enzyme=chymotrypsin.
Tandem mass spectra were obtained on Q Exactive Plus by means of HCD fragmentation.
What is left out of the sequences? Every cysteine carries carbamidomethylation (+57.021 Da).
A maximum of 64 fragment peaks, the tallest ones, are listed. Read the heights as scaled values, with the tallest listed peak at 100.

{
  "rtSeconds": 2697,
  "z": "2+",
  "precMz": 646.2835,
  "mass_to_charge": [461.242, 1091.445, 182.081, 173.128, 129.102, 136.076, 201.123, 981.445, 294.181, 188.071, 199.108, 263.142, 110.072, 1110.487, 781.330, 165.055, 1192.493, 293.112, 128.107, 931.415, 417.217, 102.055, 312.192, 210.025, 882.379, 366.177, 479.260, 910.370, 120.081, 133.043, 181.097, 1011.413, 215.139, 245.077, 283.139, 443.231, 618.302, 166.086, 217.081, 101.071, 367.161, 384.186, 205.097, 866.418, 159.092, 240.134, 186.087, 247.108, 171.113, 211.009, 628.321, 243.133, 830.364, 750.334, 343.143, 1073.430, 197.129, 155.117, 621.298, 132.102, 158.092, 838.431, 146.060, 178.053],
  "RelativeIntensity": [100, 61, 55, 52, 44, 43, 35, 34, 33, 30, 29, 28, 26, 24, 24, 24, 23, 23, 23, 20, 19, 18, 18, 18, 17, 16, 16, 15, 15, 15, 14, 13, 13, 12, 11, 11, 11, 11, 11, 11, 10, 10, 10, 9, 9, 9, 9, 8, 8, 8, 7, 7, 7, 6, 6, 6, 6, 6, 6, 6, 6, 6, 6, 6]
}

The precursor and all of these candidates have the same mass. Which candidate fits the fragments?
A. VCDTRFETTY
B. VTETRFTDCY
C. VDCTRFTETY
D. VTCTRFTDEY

VTCTRFTDEY, listed as D. b and y ions with a match: 3 for A, 5 for B, 3 for C and 10 for D.

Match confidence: 99%
Fragment annotation: [(102.055, "immonium E"), (120.081, "immonium F"), (133.043, "immonium C(cam)"), (136.076, "immonium Y"), (173.128, "a2"), (182.081, "y1"), (201.123, "b2"), (293.112, "y2-H2O"), (343.143, "b3-H2O"), (618.302, "b5"), (830.364, "y6"), (866.418, "b7"), (931.415, "y7"), (981.445, "b8"), (1073.430, "y8-H2O"), (1091.445, "y8"), (1110.487, "b9"), (1192.493, "y9")]